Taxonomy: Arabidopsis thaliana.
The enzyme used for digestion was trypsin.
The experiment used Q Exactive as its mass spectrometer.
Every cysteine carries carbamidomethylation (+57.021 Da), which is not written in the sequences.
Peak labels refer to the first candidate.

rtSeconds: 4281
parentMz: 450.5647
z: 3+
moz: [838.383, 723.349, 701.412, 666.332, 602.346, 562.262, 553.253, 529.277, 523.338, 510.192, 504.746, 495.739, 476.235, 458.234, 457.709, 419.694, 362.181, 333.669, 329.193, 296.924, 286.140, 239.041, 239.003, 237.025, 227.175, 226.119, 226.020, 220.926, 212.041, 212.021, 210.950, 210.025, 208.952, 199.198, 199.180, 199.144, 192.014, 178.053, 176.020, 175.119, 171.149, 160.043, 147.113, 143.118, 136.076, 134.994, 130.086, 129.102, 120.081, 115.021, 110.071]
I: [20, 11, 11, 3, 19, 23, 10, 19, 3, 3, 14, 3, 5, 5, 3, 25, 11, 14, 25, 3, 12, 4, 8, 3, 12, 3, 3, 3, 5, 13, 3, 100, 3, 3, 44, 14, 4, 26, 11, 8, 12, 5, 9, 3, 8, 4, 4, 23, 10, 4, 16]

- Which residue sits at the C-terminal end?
  R, that is, arginine.

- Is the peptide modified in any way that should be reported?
  Yes (deamidation on N6).

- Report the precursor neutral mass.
  It is 1348.672 Da, since (m/z − 1.00728) × 3 gives that value.

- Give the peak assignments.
  y1 +R = 175.119, y3 +PG = 329.193, y4 +E = 458.234, y5 +A = 529.277, y6 +H = 666.332, y6++ = 333.669, y7 +G = 723.349, y7++ = 362.181, y8 +N[Deamidated] = 838.383, y8++ = 419.694, y9++ +L = 476.235, y10++ +G = 504.746, y11++ +D = 562.262, b2 +LL = 227.175, y10-H2O++ = 495.739, y11-H2O++ = 553.253, a2 = 199.180, internal-LDG = 286.140, Imm-H = 110.071

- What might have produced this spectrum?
  LLDGLN[Deamidated]GHAEPGR, probability 99%

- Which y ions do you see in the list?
  y1, y3, y4, y5, y6, y7, y8, y9, y10 and y11.

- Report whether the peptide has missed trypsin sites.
  No missed cleavages.